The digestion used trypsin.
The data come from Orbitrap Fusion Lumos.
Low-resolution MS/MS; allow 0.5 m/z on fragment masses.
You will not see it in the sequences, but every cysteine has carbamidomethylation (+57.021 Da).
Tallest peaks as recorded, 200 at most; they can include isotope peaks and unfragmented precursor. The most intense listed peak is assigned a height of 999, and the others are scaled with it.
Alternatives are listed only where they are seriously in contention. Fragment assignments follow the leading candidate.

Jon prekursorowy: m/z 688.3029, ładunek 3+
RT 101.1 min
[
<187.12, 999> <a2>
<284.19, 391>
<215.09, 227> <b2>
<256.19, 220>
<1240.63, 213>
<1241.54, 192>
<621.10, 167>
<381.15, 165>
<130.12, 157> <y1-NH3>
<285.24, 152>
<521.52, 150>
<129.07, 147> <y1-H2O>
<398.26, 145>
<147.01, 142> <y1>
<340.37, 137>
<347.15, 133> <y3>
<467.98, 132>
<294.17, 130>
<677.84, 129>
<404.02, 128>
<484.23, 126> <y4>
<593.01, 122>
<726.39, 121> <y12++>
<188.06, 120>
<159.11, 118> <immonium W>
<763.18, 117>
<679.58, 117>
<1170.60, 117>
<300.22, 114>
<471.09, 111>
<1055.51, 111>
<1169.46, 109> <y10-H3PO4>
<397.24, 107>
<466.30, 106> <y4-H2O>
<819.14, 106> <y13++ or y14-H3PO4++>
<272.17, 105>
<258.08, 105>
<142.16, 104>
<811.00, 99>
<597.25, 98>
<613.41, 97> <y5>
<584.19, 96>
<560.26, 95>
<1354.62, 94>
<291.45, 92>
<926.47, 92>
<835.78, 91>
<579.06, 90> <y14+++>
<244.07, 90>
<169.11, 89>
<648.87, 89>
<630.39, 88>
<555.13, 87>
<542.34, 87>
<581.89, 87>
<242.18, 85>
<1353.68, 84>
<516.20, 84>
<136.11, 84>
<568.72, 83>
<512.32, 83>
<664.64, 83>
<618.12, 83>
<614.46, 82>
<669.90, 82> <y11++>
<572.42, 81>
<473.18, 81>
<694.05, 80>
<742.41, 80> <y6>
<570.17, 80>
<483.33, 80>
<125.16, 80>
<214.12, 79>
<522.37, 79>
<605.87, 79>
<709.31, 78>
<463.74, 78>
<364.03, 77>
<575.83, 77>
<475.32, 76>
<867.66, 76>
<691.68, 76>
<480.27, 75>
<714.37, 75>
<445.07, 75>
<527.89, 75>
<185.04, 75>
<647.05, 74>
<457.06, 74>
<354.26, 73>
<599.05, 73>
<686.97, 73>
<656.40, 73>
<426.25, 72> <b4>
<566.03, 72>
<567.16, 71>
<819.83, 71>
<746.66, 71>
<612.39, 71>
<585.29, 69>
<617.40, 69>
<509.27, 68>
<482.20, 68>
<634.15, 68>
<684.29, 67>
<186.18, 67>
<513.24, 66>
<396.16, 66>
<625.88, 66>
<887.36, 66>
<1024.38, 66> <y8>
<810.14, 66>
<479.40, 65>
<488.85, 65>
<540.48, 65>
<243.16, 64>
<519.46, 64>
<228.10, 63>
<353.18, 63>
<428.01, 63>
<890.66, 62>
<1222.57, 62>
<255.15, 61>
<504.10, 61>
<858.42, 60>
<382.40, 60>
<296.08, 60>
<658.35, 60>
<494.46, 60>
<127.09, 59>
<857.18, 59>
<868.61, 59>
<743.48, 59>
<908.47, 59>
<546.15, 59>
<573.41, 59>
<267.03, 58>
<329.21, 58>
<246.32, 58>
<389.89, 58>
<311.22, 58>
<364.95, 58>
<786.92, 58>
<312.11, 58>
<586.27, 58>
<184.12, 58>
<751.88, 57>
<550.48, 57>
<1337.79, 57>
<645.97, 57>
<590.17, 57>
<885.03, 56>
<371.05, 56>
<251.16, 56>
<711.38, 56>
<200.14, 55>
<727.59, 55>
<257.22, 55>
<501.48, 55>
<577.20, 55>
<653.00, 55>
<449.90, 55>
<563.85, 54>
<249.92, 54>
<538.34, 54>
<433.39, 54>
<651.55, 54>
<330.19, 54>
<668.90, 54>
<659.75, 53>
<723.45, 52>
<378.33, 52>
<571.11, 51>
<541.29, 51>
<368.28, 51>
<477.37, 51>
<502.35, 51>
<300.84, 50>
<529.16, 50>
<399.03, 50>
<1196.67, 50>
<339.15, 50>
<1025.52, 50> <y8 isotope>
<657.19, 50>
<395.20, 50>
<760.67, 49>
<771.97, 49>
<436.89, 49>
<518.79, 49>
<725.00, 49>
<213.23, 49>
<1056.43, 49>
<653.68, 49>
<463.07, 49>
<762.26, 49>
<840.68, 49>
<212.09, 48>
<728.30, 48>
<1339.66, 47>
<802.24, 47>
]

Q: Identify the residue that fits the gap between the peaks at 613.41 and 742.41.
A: The residue matching the gap of 129.00 is glutamate (E), residue mass 129.04.

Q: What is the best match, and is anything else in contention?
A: DVNPWLANES(ph)DEEHTVK
Probability correct: 0.99

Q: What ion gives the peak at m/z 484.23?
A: m/z 484.23 is labelled y4, which refers to the last 4 residues (HTVK), charge 1+.

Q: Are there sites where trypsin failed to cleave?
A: There are none.